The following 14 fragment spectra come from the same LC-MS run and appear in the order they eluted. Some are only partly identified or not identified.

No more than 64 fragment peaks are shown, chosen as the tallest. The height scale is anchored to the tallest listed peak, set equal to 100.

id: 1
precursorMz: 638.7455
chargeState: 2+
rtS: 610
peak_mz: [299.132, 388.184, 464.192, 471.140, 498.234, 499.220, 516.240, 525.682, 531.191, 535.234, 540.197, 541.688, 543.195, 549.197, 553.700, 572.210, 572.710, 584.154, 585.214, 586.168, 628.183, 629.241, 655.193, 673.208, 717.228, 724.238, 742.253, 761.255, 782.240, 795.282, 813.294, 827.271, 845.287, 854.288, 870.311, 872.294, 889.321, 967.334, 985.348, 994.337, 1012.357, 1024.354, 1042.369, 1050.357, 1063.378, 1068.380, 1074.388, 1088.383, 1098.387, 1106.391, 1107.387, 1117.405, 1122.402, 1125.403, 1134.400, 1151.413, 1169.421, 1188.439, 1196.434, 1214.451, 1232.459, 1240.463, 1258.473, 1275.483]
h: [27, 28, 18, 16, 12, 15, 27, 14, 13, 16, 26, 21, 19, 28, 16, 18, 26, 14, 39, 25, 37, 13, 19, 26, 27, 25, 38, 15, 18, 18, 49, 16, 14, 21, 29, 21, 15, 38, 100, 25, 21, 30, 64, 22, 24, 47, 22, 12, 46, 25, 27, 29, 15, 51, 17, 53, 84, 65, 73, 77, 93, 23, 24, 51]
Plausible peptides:
1. ASSAAQSDAGDTTA and an aluminium ion in place of three protons (+23.958 Da), position not fixed by the fragments - weak, 40%
2. other - weak, 60%
Explained peaks: b4-H2O 299.132, b5 388.184, y5 464.192, b6-H2O 498.234, b6-NH3 499.220, b6 516.240, y6 535.234, b8-H2O 724.238, b8 742.253, y8 761.255, b9-H2O 795.282, b9 813.294, b10 870.311, y9-NH3 872.294, y9 889.321, b11-H2O 967.334, b11 985.348, b12-H2O 1068.380, b13-H2O 1169.421, y13-NH3 1188.439

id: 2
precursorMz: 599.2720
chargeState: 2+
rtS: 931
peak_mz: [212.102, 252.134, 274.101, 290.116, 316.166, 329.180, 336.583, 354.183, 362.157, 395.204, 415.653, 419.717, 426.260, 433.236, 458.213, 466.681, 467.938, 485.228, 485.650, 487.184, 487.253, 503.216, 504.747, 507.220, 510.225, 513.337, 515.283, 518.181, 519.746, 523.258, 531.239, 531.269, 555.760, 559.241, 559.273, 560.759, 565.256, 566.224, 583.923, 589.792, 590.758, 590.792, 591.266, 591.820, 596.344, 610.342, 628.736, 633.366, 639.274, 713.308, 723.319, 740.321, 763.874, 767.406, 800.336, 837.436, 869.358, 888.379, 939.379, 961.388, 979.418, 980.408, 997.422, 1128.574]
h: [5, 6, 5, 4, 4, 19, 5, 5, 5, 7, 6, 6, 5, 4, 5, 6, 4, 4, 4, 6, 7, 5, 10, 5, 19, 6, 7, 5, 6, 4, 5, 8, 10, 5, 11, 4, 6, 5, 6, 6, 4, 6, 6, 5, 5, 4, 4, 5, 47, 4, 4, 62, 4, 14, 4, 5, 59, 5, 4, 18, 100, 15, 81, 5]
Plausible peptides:
1. SLQETEDGYR - very strong, 99%
Explained peaks: b3 329.180, y3 395.204, y4 510.225, y9^2 555.760, b5 559.273, precursor-NH3^2 590.758, y5 639.274, y6 740.321, y7 869.358, y8-H2O 979.418, y8 997.422

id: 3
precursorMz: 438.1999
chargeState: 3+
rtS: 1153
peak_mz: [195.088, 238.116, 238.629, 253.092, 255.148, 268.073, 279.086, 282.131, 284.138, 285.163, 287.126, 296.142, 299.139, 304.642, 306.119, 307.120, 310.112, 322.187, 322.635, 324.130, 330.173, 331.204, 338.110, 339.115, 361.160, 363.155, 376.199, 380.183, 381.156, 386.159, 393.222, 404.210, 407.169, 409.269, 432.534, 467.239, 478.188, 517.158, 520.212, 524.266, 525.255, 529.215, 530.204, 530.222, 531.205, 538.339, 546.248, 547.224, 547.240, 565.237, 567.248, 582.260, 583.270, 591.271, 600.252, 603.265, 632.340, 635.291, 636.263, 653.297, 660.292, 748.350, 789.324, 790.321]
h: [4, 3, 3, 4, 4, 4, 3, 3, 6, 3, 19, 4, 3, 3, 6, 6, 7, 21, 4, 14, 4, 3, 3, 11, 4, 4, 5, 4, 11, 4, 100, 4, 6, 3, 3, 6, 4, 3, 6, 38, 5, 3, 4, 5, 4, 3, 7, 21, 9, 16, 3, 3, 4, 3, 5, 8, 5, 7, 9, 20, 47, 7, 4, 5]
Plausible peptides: not identified

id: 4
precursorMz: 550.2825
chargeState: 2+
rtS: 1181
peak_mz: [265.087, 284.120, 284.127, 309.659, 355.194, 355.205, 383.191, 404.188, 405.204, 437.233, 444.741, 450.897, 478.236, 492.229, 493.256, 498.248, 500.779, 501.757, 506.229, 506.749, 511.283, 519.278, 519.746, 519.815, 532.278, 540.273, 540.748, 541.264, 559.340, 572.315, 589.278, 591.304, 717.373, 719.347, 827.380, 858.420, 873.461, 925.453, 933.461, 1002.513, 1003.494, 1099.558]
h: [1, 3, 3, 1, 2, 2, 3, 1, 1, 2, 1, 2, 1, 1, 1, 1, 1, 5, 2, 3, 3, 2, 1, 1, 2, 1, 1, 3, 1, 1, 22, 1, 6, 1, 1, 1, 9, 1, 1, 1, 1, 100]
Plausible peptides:
1. PEGVKPAMDR - very strong, 99%
Explained peaks: b3 284.127, b4 383.191, y8^2 437.233, y4 492.229, y9^2 501.757, b5 511.283, y5 589.278, b6-NH3 591.304, y6 717.373, y8 873.461, b9 925.453, y9 1002.513, precursor 1099.558

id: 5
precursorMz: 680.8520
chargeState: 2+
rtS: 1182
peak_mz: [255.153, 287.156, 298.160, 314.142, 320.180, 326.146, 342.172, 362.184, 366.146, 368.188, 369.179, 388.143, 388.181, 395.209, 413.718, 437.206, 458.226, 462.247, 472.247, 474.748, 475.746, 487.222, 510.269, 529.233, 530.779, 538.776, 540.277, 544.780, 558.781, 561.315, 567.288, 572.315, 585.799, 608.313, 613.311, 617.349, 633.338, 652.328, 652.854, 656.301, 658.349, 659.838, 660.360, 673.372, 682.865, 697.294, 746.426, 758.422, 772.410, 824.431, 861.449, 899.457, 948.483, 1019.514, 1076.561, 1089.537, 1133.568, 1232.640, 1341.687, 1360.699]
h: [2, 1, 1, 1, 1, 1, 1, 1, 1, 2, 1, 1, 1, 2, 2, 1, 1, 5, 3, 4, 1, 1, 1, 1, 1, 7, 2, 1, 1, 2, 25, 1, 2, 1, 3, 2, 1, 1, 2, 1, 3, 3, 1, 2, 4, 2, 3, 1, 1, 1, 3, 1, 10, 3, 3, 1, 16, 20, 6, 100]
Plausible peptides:
1. GAVGGASDK(+57.02)VTWR - moderate, 75%
2. other - very weak, 25%
Explained peaks: b5 342.172, internal SDK(+57.02) 388.181, b6-H2O 395.209, y3 462.247, y7^2 474.748, y8^2 510.269, y9^2 538.776, y10-NH3^2 558.781, y4 561.315, y10^2 567.288, internal K(+57.02)VTW 572.315, y11-NH3^2 608.313, y5 746.426, y6 861.449, b10 899.457, y7 948.483, y8 1019.514, y9 1076.561, y10 1133.568, y11 1232.640, precursor 1360.699

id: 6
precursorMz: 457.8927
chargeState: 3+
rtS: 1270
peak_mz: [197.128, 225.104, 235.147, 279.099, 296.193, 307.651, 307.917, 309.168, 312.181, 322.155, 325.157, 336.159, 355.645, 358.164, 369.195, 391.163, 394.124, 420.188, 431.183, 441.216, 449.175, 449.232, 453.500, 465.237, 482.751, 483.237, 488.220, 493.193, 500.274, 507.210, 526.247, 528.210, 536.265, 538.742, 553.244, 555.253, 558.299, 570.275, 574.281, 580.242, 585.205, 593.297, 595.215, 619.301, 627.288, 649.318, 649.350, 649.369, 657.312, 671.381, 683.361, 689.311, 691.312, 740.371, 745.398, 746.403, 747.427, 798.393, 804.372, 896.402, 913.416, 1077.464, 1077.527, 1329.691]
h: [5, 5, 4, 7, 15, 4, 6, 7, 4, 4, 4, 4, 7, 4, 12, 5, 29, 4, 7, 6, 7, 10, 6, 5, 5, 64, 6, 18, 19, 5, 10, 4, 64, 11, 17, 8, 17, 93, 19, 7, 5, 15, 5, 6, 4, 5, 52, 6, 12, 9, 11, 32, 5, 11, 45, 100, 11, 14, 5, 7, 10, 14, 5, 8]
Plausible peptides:
1. PVVYDDLSNGHR - very strong, 99%
Explained peaks: b2 197.128, b3 296.193, y2 312.181, y3 369.195, internal YDD 394.124, y4 483.237, internal VYDD 493.193, internal YDDL 507.210, y9^2 538.742, y5-NH3 553.244, y5 570.275, b5 574.281, y6 683.361, b6 689.311, y7 798.393, y8-NH3 896.402, y8 913.416

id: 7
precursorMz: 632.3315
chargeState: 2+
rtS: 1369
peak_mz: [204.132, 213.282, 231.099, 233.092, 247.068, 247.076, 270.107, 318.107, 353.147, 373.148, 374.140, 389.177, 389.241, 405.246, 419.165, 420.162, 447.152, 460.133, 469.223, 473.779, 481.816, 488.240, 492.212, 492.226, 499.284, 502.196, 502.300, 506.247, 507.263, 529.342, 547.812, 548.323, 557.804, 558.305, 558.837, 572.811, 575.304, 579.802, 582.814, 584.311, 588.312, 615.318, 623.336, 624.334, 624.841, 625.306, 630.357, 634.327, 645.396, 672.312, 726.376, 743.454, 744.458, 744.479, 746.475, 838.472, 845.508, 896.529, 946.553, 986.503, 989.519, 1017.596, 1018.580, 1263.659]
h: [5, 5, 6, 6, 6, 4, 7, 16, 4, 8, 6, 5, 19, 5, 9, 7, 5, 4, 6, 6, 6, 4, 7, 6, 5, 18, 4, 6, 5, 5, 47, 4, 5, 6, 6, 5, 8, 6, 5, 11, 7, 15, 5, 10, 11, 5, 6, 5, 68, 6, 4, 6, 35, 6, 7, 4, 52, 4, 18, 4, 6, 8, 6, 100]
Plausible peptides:
1. MDATTVAK(+57.02)LEK - moderate, 70%
2. other - very weak, 30%
Explained peaks: b2 247.076, b3 318.107, y3 389.241, b4 419.165, y8^2 473.779, internal AK(+57.02)LE 499.284, b5-H2O 502.196, y10-H2O^2 557.804, y10-NH3^2 558.305, precursor-H2O^2 623.336, y5 645.396, b7-H2O 672.312, y6 744.458, y7 845.508, y8 946.553, y9 1017.596, precursor 1263.659

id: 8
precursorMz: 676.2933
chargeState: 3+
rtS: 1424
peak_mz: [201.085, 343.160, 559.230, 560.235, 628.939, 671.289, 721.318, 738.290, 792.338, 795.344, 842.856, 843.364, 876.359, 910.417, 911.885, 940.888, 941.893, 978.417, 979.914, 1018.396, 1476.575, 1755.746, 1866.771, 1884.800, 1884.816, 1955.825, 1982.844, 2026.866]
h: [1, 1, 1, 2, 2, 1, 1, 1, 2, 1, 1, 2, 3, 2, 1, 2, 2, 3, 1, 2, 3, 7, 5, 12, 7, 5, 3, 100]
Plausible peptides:
1. AAEATAAGAEHVGADDLYEK + a calcium ion in place of two protons (+37.947 Da) (site open) - strong, 90%
Explained peaks: b4 343.160, b12^2 559.230, y18^3 628.939, b16^2 738.290, y15^2 792.338, y16^2 842.856, y16^2 iso1 843.364, b18^2 876.359, y8 910.417, b19^2 940.888, y19^2 978.417, b11 1018.396, y17 1755.746, y18-H2O 1866.771, y18 1884.800, y19 1955.825, precursor 2026.866

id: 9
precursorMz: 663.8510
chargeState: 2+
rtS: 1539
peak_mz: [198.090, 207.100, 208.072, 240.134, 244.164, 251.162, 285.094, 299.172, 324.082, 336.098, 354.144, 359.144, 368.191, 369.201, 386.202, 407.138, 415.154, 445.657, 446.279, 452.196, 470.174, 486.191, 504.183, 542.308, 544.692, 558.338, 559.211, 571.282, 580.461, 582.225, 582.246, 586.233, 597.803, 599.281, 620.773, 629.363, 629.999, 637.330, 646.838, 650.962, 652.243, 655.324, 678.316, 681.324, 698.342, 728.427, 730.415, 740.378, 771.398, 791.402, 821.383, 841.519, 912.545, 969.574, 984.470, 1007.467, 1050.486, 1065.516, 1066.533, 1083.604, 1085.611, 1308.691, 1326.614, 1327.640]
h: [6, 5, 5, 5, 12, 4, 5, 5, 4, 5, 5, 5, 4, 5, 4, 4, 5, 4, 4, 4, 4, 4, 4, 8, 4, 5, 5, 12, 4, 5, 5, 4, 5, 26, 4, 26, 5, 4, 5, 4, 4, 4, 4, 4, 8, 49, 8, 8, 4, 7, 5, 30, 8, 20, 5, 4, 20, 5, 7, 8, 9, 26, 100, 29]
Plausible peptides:
1. NQ(+0.98)NGAIVAQSVPK - weak, 55%
2. N(+0.98)QNGAIVAQSVPK - weak, 40%
Explained peaks, assuming the first: y2 244.164, internal VAQ 299.172, internal VAQS 386.202, b4 415.154, b5 486.191, y11^2 542.308, a6 571.282, b6-NH3 582.246, b6 599.281, y6 629.363, b7-NH3 681.324, b7 698.342, y7 728.427, y9 912.545, y10 969.574, b10 984.470, b11-H2O 1065.516, y11 1083.604

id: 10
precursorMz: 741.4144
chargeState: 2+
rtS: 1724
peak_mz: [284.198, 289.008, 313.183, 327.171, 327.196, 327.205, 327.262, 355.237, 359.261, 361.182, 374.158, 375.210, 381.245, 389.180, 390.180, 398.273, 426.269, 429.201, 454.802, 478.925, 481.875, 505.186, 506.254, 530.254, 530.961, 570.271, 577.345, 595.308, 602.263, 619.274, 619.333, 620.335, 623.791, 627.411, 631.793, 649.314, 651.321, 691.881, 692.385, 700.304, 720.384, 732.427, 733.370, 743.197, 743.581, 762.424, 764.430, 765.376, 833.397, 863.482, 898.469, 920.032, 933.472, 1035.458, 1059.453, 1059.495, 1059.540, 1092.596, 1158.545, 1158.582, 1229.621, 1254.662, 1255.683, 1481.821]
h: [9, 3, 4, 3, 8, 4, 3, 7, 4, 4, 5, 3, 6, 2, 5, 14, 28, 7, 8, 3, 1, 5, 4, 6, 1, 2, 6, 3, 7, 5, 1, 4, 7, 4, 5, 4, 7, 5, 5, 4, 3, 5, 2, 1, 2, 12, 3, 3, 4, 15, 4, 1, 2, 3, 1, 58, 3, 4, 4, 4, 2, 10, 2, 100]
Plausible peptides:
1. VKYDLTSGSATLVK - moderate, 80%
2. other - very weak, 20%
Explained peaks: y3 359.261, b4 506.254, b5 619.333, y13^2 691.881, a6 692.385, b6 720.384, y8 762.424, y9 863.482, b9-H2O 933.472, y12 1254.662

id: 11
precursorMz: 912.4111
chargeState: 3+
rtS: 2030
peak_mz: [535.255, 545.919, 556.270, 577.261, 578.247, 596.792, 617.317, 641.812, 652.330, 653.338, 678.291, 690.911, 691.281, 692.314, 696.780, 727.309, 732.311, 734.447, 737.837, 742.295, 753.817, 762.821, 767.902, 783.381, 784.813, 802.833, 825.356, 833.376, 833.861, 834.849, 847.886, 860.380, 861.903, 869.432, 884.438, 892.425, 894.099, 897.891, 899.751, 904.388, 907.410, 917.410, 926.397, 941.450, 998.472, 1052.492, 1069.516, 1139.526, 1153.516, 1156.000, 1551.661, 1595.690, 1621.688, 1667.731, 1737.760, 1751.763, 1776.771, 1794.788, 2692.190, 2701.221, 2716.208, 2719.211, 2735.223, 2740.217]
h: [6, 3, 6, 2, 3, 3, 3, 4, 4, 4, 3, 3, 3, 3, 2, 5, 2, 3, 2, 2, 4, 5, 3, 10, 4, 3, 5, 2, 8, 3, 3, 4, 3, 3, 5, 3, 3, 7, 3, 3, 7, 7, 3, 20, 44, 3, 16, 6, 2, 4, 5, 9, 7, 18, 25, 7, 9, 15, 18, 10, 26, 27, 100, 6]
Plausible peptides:
1. VDVNQGTTDVDSPTAAAAGGTMNYVTR, carrying an aluminium ion in place of three protons (+23.958 Da) at an undetermined site - weak, 40%
2. other - weak, 60%
Explained peaks: y10^2 535.255, b5 556.270, y13^2 641.812, y5 652.330, y6 783.381, y17-NH3^2 833.376, y7 884.438, y8 941.450, y9 998.472, y10-NH3 1052.492, y10 1069.516, b16 1595.690, b18 1737.760, b19-H2O 1776.771, b19 1794.788, precursor 2735.223

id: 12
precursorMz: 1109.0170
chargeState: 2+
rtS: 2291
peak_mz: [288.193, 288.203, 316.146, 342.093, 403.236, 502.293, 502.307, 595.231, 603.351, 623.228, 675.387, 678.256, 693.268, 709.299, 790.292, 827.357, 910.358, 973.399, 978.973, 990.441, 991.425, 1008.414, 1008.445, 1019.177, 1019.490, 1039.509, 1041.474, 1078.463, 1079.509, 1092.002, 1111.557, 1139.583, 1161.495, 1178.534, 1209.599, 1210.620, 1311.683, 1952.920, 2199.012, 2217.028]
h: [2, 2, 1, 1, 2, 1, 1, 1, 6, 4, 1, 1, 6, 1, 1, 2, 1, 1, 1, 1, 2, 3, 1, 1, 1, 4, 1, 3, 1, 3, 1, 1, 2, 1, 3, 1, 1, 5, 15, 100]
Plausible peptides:
1. TYN(+0.98)NEANTVAVSDYATVDLR - weak, 45%
2. TYNN(+0.98)EANTVAVSDYATVDLR - weak, 40%
3. other - very weak, 15%
Explained peaks, assuming the first: y2 288.203, y3 403.236, y4 502.293, y5 603.351, b5 623.228, b7-H2O 790.292, b9 1008.414, y9 1039.509, b11-NH3 1161.495, b11 1178.534, y11 1209.599, y18 1952.920, precursor 2217.028

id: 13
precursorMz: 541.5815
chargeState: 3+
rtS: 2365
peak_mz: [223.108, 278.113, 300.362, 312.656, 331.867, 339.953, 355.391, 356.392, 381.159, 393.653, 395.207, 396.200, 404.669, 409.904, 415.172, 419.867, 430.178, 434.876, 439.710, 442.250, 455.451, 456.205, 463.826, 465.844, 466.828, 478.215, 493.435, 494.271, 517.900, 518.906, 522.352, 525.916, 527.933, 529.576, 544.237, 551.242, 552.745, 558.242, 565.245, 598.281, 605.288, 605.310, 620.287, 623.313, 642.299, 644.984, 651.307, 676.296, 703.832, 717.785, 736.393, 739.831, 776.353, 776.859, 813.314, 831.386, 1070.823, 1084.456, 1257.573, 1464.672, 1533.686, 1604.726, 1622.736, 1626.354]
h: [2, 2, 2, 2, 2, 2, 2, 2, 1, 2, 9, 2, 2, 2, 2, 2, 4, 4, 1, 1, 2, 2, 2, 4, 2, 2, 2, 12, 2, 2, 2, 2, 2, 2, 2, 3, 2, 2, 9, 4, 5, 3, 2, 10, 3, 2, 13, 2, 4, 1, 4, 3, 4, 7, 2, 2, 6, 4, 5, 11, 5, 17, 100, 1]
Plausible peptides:
1. ASYPISETLEVYGR plus a calcium ion in place of two protons (+37.947 Da), site not determined - strong, 90%
Explained peaks: y3 395.207, y4 494.271, y5-H2O 605.310, y5 623.313, y11-H2O^2 642.299, y11^2 651.307, y6 736.393, y13^2 776.353, y13^2 iso1 776.859, y12 1464.672, y13-H2O 1533.686, precursor 1622.736

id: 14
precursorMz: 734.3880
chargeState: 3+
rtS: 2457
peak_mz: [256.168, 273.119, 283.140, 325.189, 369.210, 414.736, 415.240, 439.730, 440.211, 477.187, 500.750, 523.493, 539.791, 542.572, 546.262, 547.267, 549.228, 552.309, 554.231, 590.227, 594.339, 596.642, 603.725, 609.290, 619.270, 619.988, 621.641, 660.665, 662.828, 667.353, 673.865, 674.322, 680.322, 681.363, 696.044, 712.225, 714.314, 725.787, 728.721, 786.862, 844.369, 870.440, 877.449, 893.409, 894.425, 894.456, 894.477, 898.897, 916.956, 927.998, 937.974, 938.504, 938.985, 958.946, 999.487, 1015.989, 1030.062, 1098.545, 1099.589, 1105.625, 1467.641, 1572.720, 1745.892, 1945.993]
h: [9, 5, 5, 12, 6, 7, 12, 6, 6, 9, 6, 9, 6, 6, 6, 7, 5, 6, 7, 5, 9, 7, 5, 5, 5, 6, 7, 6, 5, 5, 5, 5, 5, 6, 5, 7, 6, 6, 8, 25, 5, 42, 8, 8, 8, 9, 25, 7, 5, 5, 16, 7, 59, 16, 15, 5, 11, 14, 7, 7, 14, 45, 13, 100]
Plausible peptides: no peptide assigned

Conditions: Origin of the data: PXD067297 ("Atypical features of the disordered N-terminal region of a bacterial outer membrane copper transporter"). Species sampled: Caulobacter vibrioides NA1000. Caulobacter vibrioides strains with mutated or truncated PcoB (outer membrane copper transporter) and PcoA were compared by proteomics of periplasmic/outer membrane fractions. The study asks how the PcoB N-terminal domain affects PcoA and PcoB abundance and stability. Recorded for this sample: strain: NA1000; medium: PYE. Protein digestion was performed with trypsin. The measurements were made on timsTOF Pro.